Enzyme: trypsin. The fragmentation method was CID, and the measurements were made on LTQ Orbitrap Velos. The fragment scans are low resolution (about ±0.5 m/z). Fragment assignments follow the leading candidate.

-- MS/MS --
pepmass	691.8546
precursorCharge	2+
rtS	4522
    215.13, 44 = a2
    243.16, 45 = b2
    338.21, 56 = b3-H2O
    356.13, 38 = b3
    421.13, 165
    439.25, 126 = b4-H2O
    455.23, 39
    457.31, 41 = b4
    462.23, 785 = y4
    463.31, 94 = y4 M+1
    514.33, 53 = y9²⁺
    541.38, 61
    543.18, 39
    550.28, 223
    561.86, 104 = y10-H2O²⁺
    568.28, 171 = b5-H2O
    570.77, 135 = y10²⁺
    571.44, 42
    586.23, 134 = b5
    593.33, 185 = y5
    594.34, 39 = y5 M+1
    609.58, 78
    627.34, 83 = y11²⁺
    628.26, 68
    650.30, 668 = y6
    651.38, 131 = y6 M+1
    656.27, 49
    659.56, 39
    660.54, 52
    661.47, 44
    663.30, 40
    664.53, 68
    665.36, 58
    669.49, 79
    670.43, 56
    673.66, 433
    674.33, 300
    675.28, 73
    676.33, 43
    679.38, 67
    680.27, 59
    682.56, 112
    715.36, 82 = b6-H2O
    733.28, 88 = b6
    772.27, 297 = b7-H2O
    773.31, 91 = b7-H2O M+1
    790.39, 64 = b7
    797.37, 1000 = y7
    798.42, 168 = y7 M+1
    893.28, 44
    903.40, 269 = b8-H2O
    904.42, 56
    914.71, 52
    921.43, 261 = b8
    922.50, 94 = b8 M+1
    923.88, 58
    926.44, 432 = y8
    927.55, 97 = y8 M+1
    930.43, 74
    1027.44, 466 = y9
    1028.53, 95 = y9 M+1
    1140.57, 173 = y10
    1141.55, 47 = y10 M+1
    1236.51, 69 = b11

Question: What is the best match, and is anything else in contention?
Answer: {"ELLTEFGMPFAK": "very high"}

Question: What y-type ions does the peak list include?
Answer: y4, y5, y6, y7, y8, y9, y10 and y11.